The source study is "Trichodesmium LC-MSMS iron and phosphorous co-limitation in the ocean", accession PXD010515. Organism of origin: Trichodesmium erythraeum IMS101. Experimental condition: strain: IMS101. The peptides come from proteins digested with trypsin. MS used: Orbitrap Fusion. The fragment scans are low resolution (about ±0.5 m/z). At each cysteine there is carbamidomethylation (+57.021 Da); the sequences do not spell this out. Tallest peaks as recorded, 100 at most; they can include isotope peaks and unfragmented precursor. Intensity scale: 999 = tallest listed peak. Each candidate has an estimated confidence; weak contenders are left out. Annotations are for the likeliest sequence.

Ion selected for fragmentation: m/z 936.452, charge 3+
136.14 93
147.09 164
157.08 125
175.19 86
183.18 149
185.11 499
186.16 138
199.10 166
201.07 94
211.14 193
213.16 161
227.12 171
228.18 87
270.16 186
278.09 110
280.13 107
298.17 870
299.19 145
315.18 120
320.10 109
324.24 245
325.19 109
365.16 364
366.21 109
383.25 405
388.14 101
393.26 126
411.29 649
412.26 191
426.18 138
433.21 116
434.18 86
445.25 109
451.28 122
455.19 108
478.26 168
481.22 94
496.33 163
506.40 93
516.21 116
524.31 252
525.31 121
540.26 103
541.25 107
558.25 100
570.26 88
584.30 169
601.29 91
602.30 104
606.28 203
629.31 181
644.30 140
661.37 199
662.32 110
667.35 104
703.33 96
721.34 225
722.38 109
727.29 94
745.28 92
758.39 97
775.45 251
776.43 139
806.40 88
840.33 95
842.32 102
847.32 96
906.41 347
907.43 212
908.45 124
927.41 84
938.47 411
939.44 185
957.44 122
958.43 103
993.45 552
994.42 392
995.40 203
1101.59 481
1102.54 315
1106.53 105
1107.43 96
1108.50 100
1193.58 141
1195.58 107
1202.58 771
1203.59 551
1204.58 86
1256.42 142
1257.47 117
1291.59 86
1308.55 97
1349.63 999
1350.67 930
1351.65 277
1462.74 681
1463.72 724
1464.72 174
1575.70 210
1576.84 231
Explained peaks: 147.09 y1, 278.09 y2, 365.16 y3, 183.18 y3 2+, 478.26 y4, 606.28 y5, 721.34 y6, 906.41 y8, 993.45 y9, 1106.53 y10, 1193.58 y11, 213.16 b2, 270.16 b3, 842.32 b7, 957.44 b8, 1101.59 b20 2+, 703.33 y6-H2O, 185.11 a2, 136.14 immonium Y, 366.21 y3 isotope, 722.38 y6 isotope, 907.43 y8 isotope, 994.42 y9 isotope
ID: VIGFDYFDTESLLNSLSGQDQISMK, 99%
Modified residues: none | Elemental formula: C124H191N29O43S | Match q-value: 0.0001 | Protein match: dTDP-6-deoxy-L-hexose 3-O-methyltransferase (Tery_3108, Q10ZT3) | Residues: 94-118 | Observed mass: 2806.334 Da | Residues the ladder does not order: V1-I2, F4-F7, T9-N14, G18-Q19